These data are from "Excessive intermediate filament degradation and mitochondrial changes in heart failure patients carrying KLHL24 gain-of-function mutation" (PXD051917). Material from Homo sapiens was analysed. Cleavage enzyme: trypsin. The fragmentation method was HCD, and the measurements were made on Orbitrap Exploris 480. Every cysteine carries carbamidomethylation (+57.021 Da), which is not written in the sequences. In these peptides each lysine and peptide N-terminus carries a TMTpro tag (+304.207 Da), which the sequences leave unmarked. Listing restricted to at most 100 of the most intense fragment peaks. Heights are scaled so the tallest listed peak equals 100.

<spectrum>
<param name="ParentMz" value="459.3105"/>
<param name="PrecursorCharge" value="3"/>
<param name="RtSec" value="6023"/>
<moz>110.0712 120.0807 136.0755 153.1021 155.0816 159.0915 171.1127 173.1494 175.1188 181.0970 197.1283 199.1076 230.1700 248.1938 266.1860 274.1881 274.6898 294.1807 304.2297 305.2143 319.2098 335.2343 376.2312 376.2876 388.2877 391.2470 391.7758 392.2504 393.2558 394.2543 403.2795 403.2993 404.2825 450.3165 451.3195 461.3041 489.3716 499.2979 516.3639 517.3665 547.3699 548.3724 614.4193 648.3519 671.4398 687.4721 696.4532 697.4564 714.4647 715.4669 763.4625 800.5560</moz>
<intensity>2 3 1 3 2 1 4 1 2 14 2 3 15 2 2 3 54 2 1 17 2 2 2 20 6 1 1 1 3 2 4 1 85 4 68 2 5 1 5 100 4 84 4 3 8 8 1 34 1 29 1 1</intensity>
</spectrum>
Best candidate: VLPTIPK, 99%
Formula: C53[13C]14H116N10[15N]4O15
Precursor mass error: +0.1 ppm
Intensity explained: 84%
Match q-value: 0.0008
Neutral mass: 1374.910 Da
Identified fragments: y1 451.32 | y2 548.37 | y2 2+ 274.69 | b1 404.28 | b2 517.37 | b3 614.42 | b4 715.47 | b4-H2O 697.46 | a1 376.29 | a2 489.37 | a4 687.47 | internal PT-CO 171.11 | internal PT-H2O 181.10 | internal PT 199.11 | cleaved tag 305.21